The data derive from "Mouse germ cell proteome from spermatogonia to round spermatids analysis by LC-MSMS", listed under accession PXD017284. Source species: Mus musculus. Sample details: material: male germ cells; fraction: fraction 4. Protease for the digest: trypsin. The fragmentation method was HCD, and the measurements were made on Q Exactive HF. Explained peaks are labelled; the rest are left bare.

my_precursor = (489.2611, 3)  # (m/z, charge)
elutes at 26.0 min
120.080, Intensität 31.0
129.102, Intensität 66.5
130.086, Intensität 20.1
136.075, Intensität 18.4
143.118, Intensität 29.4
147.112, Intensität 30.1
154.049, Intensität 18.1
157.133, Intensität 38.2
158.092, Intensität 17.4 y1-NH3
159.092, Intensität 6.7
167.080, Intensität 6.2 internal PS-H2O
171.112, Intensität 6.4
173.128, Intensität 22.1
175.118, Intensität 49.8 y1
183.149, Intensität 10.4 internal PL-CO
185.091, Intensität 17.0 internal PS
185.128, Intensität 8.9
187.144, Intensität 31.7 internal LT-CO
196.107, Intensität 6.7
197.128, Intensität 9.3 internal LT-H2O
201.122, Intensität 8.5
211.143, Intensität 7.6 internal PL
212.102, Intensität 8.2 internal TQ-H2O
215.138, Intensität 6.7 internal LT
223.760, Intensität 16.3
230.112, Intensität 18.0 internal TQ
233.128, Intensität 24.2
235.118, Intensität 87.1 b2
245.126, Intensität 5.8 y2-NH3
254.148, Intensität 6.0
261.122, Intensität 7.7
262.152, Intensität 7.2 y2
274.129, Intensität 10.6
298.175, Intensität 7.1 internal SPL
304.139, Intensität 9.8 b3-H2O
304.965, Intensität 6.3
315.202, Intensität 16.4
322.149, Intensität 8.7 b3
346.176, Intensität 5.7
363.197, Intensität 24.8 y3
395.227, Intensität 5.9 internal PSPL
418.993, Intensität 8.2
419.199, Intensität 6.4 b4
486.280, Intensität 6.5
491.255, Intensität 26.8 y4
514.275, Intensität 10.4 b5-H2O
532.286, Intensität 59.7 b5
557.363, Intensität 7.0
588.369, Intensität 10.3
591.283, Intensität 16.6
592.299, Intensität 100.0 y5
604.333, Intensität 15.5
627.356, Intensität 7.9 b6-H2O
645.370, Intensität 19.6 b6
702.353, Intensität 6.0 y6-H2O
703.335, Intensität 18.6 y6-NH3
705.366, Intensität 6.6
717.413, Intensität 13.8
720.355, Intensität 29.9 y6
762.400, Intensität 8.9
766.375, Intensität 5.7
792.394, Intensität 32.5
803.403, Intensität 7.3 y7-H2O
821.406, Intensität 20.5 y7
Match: HPSPLLTQTQTSR
Probability correct: 99%
Runners-up: none found
Modified residues: none
Theoretical neutral mass: 1464.7685 Da
Precursor mass error: -4.8 ppm
Bonds covered: 11 of 12
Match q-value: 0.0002
Protein match: Centriolar coiled-coil protein of 110 kDa (Ccp110, Q7TSH4)
Organism: Mus musculus
Order not fixed by the main ion series: H1-P2